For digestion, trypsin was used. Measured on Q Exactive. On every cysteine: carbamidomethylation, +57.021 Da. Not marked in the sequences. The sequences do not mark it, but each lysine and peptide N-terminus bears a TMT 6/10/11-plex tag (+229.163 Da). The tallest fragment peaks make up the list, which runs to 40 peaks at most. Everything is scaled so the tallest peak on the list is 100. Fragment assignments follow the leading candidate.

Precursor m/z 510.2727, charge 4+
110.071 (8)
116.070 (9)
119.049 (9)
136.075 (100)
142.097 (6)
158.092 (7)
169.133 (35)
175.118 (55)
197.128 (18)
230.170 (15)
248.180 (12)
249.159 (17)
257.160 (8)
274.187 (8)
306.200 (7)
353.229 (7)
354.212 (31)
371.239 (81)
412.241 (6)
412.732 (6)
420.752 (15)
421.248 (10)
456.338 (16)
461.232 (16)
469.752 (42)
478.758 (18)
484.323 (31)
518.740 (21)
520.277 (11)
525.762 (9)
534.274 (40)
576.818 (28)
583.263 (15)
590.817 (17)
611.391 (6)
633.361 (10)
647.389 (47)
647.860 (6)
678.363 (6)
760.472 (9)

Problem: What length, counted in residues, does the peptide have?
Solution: Its length is 14 residues.

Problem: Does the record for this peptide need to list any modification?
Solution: Yes. Reportable: phosphorylation on S3.

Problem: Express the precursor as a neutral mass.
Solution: In daltons, 2037.062, from (m/z − 1.00728) × 4.

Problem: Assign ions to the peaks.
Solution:
175.118 → y1
274.187 → y2
371.239 → y3
484.323 → y4
647.389 → y5
760.472 → y6
461.232 → b5++
518.740 → b6++
583.263 → b7++
158.092 → y1-NH3
257.160 → y2-NH3
353.229 → y3-H2O
354.212 → y3-NH3
611.391 → b3-H3PO4
306.200 → b3-H3PO4++
412.241 → b5-H3PO4++
469.752 → b6-H3PO4++
534.274 → b7-H3PO4++
590.817 → b8-H3PO4++
169.133 → internal PV-CO
197.128 → internal PV
136.075 → imm Y
230.170 → tag ion

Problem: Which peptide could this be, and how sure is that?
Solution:
  RRS[+79.9663]PDDELLYLPVR (confidence 99%)

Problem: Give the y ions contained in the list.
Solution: y1, y2, y3, y4, y5 and y6.

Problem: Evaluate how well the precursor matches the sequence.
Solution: The error is +0.3 ppm, given a calculated m/z of 510.2726.

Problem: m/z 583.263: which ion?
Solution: The peak at m/z 583.263 belongs to b7++, i.e. the first 7 residues (RRSPDDE), charge 2+.

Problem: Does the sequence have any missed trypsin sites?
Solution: Missed sites: 2, after R1 and R2.